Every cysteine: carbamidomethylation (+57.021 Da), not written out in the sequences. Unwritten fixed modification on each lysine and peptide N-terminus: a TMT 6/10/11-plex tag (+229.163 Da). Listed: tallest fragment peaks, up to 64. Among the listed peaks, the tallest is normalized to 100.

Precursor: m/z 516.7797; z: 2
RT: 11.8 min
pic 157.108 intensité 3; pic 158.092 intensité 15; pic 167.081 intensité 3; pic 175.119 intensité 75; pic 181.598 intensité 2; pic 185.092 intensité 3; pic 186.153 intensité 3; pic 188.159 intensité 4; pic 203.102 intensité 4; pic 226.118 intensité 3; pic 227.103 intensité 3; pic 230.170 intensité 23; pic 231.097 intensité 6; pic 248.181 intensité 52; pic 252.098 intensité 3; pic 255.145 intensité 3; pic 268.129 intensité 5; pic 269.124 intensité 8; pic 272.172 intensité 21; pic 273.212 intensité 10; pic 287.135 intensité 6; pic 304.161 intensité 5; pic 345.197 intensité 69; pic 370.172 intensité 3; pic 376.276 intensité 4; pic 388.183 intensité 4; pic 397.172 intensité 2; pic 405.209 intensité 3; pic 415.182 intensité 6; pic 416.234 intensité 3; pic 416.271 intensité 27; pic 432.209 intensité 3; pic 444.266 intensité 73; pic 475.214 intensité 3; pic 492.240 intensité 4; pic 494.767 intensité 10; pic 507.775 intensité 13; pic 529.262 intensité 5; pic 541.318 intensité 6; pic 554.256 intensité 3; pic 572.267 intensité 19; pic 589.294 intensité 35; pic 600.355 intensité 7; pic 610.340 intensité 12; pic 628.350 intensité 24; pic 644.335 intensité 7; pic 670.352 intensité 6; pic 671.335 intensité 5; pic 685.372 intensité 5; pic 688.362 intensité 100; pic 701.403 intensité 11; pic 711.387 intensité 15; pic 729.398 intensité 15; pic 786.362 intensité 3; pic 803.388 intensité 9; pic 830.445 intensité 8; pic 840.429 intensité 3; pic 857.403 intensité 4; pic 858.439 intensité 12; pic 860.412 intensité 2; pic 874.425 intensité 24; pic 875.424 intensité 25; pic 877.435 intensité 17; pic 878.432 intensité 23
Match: DVPSTER, probability 0.99
Modifications: only the fixed ones | Molecular formula: C40[13C]4H74N11[15N]O16 | Calculated mass: 1031.5450 Da | Precursor error: -0.2 ppm | Explained intensity: 70% | Bonds covered: 6 of 6 | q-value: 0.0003 | Source protein: Nucleolar transcription factor 1 (Ubtf, P25977) | Protein positions: 318-324 | Organism: Rattus norvegicus | Observed mass: 1031.545 Da
Peak assignments: 688.362 is y6+ | 175.119 is y1+ | 444.266 is b2+ | 345.197 is b1+ | 589.294 is y5+ | 416.271 is a2+ | 628.350 is b4+ | 230.170 is intact tag | 572.267 is y5-NH3+ | 729.398 is b5+ | 158.092 is y1-NH3+ | 711.387 is b5-H2O+ | 507.775 is precursor-H2O++ | 610.340 is b4-H2O+ | 858.439 is b6+ | 701.403 is a5+ | 830.445 is a6+ | 600.355 is a4+ | 541.318 is b3+ | 670.352 is y6-H2O+ | 287.135 is y2-NH3+ | 415.182 is int(PSTE) | 231.097 is int(TE) | 671.335 is y6-NH3+ | 304.161 is y2+ | 388.183 is y3-NH3+ | 492.240 is y4+ | 203.102 is int(TE-CO) | 185.092 is int(PS) | 157.108 is y1-H2O+ | 405.209 is y3+ | 167.081 is int(PS-H2O) | 475.214 is y4-NH3+ | 840.429 is b6-H2O+

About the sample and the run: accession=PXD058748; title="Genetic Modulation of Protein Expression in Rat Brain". The sample comes from Rattus norvegicus. Sample conditions: material: whole brain. The proteins underwent trypsin digestion. Data were collected with HCD fragmentation on Orbitrap Fusion.